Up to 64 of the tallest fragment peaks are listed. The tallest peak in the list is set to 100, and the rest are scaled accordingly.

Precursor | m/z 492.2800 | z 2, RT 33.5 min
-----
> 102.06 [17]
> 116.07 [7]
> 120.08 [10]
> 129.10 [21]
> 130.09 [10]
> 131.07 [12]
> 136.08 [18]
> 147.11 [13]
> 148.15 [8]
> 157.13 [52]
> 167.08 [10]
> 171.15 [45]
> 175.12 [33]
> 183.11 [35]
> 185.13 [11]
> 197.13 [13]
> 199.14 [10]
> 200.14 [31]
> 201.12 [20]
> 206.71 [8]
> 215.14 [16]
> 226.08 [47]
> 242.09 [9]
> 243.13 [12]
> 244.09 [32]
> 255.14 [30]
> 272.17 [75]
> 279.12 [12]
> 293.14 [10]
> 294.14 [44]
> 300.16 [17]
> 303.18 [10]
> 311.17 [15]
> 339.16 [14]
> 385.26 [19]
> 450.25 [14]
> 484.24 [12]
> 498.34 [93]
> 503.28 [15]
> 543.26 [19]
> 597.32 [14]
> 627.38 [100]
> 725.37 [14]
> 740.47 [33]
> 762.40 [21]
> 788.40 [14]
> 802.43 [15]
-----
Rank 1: ENIELIPR [0.99]
Mods: none | Chemical formula: C43H74N12O14 | Calculated mass: 982.5447 Da | Precursor error: +0.7 ppm | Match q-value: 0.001
Ion assignments:
-----
> 102.06 [17] a1
> 116.07 [7] none
> 120.08 [10] none
> 129.10 [21] none
> 130.09 [10] none
> 131.07 [12] none
> 136.08 [18] none
> 147.11 [13] none
> 148.15 [8] none
> 157.13 [52] none
> 167.08 [10] none
> 171.15 [45] none
> 175.12 [33] y1
> 183.11 [35] none
> 185.13 [11] none
> 197.13 [13] none
> 199.14 [10] none
> 200.14 [31] none
> 201.12 [20] none
> 206.71 [8] none
> 215.14 [16] internal IE-CO
> 226.08 [47] b2-H2O
> 242.09 [9] none
> 243.13 [12] internal IE
> 244.09 [32] b2
> 255.14 [30] y2-NH3
> 272.17 [75] y2
> 279.12 [12] none
> 293.14 [10] none
> 294.14 [44] none
> 300.16 [17] none
> 303.18 [10] none
> 311.17 [15] none
> 339.16 [14] b3-H2O
> 385.26 [19] y3
> 450.25 [14] none
> 484.24 [12] none
> 498.34 [93] y4
> 503.28 [15] none
> 543.26 [19] none
> 597.32 [14] none
> 627.38 [100] y5
> 725.37 [14] none
> 740.47 [33] y6
> 762.40 [21] none
> 788.40 [14] none
> 802.43 [15] none
-----

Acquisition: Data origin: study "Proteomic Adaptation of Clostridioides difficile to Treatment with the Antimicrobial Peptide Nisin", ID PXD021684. In terms of species, the sample is from Clostridioides difficile 630. Experimental condition: strain: 630Δerm; genotype: wild type; material: cells; medium: brain heart infusion; treatment: none (control, before nisin); time: 0 min; extract: membrane fraction; method: Q Exactive, top10 DDA. Proteolysis was carried out with trypsin. The method of fragmentation was HCD.